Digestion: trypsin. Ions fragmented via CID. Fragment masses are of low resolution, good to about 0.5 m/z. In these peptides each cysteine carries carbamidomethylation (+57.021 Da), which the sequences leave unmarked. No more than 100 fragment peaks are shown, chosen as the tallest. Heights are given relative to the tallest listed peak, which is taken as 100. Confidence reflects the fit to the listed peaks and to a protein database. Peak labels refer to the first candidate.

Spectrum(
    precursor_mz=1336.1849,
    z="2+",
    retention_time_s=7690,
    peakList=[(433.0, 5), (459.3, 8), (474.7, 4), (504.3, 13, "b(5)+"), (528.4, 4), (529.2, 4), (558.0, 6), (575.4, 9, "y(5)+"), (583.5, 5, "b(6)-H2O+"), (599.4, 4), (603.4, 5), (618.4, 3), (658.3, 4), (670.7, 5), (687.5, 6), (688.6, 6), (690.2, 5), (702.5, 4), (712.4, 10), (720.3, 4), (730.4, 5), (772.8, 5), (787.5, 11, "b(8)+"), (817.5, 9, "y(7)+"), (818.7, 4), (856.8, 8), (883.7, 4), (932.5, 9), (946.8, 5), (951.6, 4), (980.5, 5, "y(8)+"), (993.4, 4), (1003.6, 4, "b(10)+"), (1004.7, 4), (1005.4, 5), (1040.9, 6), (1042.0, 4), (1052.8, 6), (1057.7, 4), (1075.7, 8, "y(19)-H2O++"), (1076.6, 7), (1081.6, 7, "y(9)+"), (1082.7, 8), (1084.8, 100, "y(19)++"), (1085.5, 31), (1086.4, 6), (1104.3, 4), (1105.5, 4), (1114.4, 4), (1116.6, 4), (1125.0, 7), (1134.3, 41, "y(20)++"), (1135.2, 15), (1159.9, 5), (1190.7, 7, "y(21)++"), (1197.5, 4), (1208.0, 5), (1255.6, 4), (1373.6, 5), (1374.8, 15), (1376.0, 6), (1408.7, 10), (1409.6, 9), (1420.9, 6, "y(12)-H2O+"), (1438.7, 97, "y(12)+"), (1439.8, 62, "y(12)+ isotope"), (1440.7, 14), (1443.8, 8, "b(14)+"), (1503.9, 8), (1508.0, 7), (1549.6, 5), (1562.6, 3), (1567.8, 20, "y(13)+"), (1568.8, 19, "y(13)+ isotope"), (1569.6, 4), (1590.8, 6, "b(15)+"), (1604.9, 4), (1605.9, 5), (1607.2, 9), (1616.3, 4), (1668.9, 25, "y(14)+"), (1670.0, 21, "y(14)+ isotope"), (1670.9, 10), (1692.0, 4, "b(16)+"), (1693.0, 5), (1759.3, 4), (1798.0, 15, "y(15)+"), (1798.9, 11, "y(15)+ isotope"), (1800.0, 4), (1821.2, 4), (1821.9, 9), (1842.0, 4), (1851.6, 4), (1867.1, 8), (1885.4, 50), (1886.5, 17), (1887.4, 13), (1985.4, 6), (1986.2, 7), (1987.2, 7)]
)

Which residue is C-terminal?
R, arginine.

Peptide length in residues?
Residues: 24.

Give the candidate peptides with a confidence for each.
GYAIVPSVSETEPIM[+15.9949]TYELTLSVR (99%)